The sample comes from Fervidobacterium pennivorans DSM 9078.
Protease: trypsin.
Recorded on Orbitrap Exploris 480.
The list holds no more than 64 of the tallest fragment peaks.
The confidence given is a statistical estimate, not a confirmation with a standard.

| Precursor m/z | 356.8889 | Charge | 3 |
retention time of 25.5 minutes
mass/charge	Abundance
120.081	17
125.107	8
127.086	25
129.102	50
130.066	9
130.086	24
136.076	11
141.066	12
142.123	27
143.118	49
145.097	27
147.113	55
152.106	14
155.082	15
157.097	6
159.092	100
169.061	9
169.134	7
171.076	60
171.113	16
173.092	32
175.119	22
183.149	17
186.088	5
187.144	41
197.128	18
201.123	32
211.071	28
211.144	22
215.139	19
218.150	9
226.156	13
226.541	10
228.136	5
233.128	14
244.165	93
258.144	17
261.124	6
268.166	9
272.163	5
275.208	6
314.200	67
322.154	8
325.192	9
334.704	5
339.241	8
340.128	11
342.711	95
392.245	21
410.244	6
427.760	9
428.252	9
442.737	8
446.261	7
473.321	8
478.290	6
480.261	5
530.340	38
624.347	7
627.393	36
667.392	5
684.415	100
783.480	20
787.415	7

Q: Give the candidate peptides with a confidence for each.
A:
#1 LTAVGPGGLKR	0.99

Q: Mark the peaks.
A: 175.119 -> y(1) | 187.144 -> a(2) | 197.128 -> b(2)-H2O | 215.139 -> b(2) | 228.136 -> internal AVG | 268.166 -> b(3)-H2O | 272.163 -> internal TAV | 314.200 -> y(6)(2+) | 342.711 -> y(7)(2+) | 392.245 -> y(8)(2+) | 427.760 -> y(9)(2+) | 473.321 -> y(4) | 478.290 -> y(10)(2+) | 530.340 -> y(5) | 627.393 -> y(6) | 667.392 -> y(7)-NH3 | 684.415 -> y(7) | 783.480 -> y(8)

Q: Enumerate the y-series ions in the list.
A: y1, y4, y5, y6, y7, y8, y9 and y10.

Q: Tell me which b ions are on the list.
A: b2.